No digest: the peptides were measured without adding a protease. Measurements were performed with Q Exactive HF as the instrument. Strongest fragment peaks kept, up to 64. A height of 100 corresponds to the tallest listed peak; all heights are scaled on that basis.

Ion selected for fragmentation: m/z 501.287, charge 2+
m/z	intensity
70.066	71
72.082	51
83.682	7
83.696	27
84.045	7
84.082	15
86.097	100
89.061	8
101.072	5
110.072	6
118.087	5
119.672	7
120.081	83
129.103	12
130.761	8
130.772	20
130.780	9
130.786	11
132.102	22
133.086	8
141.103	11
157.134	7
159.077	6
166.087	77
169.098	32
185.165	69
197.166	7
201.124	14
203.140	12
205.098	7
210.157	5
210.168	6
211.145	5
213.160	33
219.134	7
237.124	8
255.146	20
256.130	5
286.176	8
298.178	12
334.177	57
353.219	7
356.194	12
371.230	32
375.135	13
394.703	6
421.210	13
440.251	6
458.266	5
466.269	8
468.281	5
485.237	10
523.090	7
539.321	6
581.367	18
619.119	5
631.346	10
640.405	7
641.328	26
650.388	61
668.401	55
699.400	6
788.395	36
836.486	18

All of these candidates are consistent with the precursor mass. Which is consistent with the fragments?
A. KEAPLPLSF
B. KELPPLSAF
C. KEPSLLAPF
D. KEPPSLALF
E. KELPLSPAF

KELPLSPAF, choice E. Matched ions (b and y): 3 for A, 6 for B, 4 for C, 2 for D and 10 for E.

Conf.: 99%
Ions assigned: 166.087 -> y1, 237.124 -> y2, 334.177 -> y3, 421.210 -> y4, 631.346 -> y6, 371.230 -> b3, 468.281 -> b4, 581.367 -> b5, 668.401 -> b6, 836.486 -> b8, 353.219 -> b3-H2O, 650.388 -> b6-H2O, 640.405 -> a6, 141.103 -> internal-PA-CO, 169.098 -> internal-PA, 201.124 -> internal-LS, 211.145 -> internal-LP, 256.130 -> internal-SPA, 298.178 -> internal-PLS, 466.269 -> internal-PLSPA, 70.066 -> imm(P), 84.045 -> imm(E-H2O), 84.082 -> imm(K-NH3), 86.097 -> imm(L/I), 120.081 -> imm(F)